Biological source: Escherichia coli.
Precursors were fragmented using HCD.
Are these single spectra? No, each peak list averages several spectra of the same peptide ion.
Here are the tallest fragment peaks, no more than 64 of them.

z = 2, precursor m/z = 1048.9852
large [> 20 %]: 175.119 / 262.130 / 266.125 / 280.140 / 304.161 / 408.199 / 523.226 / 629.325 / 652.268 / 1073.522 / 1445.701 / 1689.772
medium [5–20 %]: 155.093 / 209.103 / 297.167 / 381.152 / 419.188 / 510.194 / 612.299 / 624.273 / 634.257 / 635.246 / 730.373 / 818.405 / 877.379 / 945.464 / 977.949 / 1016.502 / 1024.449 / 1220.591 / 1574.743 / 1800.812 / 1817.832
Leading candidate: AAHQDEPQFGAQSTPLDER
Confidence: 0.99
Modifications: none | Calculated monoisotopic mass: 2095.9559 Da | Intensity explained: 96% | Cleavages seen: 14 of 18 | From protein: Inner membrane protein YebE (yebE, P33218) | Taxon: Escherichia coli | Order not shown by the fragments: P7-Q8, Q12-S13, P15-L16
Peak annotations:
y1 175.119
int. AH 209.103
b3-H2O 262.130
int. HQ 266.125
b3 280.140
y2 304.161
int. HQD 381.152
b4 408.199
y3 419.188
int. HQDE 510.194
b5 523.226
y5-NH3 612.299
a6 624.273
y5 629.325
b6-H2O 634.257
b6-NH3 635.246
b6 652.268
y6 730.373
b8 877.379
y8 945.464
y17^2+ 977.949
y9 1016.502
b9 1024.449
y10 1073.522
y11 1220.591
y13 1445.701
y14 1574.743
y15 1689.772
y16-NH3 1800.812
y16 1817.832